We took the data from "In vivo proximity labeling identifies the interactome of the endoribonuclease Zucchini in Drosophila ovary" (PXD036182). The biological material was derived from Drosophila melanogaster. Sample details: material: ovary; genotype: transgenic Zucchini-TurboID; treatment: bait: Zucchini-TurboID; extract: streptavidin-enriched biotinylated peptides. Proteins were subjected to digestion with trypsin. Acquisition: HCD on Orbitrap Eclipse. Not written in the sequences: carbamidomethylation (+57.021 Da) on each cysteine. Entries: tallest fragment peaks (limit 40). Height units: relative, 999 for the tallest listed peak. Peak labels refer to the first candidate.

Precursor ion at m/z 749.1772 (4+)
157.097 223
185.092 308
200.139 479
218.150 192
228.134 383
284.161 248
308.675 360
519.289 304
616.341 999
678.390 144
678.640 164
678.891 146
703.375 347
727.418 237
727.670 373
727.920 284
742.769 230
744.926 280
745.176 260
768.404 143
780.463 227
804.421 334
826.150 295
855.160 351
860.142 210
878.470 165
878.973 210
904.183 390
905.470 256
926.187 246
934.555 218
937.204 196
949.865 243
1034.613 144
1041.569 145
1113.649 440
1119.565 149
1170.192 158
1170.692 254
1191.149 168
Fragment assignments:
218.150	y(2) +AK
934.555	y(17)^2+
1034.613	y(19)^2+ +SL
1113.649	y(21)^2+ +SA
742.769	y(21)^3+
1170.192	y(22)^2+ +L
780.463	y(22)^3+
826.150	y(23)^3+ +H
855.160	y(24)^3+ +S
904.183	y(25)^3+ +F
678.390	y(25)^4+
937.204	y(26)^3+ +V
727.418	y(27)^4+ +P
185.092	b(2) +SP
284.161	b(3) +V
768.404	b(7)
860.142	b(24)^3+
926.187	b(26)^3+ +VV
949.865	b(27)^3+ +A
200.139	y(2)-H2O
157.097	a(2)
744.926	precursor-NH3^4+
678.640	y(25)^4+ isotope
678.891	y(25)^4+ 2nd isotope
727.670	y(27)^4+ isotope
727.920	y(27)^4+ 2nd isotope
745.176	precursor-NH3^4+ isotope
1170.692	y(22)^2+ isotope
Peptide call: SPVFSHLSASLTGLAIIRSRQLQDVVAK (90%)
Calculated mass: 2992.6822 Da; Share of listed intensity explained: 65%; Observed mass: 2992.680 Da